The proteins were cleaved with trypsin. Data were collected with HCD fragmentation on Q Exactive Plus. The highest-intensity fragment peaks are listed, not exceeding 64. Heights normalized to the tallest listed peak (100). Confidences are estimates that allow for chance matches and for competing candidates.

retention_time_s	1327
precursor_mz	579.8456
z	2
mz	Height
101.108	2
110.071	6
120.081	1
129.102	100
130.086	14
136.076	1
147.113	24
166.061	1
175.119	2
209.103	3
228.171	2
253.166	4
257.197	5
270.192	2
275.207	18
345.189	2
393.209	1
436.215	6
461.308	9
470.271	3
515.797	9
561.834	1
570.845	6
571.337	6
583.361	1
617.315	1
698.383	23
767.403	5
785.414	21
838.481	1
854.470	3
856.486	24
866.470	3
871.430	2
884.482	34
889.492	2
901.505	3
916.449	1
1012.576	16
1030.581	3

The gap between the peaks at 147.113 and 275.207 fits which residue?
The distance between the peaks is 128.094, which fits the residue mass of lysine (K), 128.095.

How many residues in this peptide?
10 amino acid residues.

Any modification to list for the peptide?
No modifications to list.

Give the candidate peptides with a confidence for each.
* LRAEIDSVKK: 99%

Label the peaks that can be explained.
147.11 [y1], 275.21 [y2], 461.31 [y4], 889.49 [y8], 270.19 [b2], 470.27 [b4], 583.36 [b5], 698.38 [b6], 785.41 [b7], 393.21 [b7 2+], 884.48 [b8], 1012.58 [b9], 129.10 [y1-H2O], 130.09 [y1-NH3], 257.20 [y2-H2O], 253.17 [b2-NH3], 767.40 [b7-H2O], 866.47 [b8-H2O], 856.49 [a8], 570.85 [parent-H2O 2+], 571.34 [parent-NH3 2+], 228.17 [int. VK], 101.11 [immonium K]

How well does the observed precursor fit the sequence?
The mass error is -0.2 ppm, as the calculated m/z is 579.8457.

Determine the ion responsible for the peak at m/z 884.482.
Assignment for m/z 884.482: b8, i.e. the first 8 residues (LRAEIDSV), charge 1+.

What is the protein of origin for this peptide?
Keratin, type II cytoskeletal 75 (KRT75, O95678), residues 377 to 386.